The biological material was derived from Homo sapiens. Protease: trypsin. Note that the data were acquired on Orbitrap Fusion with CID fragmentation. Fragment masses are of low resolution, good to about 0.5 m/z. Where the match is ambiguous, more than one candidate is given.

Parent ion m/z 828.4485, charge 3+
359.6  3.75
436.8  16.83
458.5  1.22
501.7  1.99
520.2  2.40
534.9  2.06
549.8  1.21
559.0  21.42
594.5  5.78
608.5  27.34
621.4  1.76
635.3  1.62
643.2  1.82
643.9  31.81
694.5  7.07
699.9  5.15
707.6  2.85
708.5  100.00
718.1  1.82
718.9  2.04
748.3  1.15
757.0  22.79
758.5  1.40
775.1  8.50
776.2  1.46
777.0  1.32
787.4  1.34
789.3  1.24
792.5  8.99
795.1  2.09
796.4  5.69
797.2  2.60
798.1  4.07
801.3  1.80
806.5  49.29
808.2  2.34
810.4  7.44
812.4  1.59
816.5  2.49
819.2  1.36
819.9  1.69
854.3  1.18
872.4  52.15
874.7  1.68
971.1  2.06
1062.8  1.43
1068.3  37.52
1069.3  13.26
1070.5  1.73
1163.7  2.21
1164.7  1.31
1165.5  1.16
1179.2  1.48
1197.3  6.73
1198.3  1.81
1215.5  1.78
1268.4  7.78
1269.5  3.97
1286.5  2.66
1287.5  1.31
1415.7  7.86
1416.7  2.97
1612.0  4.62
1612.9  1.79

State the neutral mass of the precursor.
That works out to 2482.324 Da: (m/z − 1.00728) × 3.

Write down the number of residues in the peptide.
22 residues in total.

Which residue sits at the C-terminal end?
Arginine, R.

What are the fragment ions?
b10^2: 708.5
y10: 872.4
b12^2: 806.5
y12: 1068.3
b9^2: 643.9
b8^2: 608.5
b11^2: 757.0
b7^2: 559.0
y10^2: 436.8
y12 13C: 1069.3
y9: 775.1
b10: 1415.7
y14: 1268.4
y13: 1197.3
y14 13C: 1269.5
y8^2: 359.6
b10 13C: 1416.7
b9: 1286.5
y6: 520.2
y11: 971.1
y12^2: 534.9
y13 13C: 1198.3
y9 13C: 776.2
b9 13C: 1287.5

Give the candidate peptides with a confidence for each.
(tmt)-EK(tmt)GAASNVAEPVPGPTGGSSGR
Estimated probability: 99%